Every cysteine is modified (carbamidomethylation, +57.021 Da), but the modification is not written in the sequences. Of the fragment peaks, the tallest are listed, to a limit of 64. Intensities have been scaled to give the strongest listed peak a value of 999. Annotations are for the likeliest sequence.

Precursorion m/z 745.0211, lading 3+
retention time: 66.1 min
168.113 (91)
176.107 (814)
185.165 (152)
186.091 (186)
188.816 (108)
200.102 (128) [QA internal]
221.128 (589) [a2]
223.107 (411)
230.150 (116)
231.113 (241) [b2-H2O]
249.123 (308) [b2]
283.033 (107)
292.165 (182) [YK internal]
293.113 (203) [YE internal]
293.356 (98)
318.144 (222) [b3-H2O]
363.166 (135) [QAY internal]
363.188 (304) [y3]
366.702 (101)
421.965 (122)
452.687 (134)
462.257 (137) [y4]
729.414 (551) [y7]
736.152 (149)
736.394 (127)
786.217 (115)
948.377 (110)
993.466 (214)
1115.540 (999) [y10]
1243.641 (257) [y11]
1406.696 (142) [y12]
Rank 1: FTSYEQAYKPCEPGLVSEK, probable
Mods: only the fixed ones | Theoretical neutral mass: 2232.0409 Da | Mass error: +0.3 ppm | Share of listed intensity explained: 58% | Backbone bonds with an ion: 7 of 18 | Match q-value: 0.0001 | Organism: Sparus aurata | Measured neutral mass: 2232.041 Da | Order not shown by the fragments: F1-T2, S3-A7, P10-E12, P13-L15, S17-K19

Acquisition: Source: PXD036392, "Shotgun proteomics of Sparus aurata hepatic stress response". Species sampled: Sparus aurata. Experimental condition: material: liver; trial: net handling; time: 45 days. The digestion used trypsin. Acquisition was done on Q Exactive.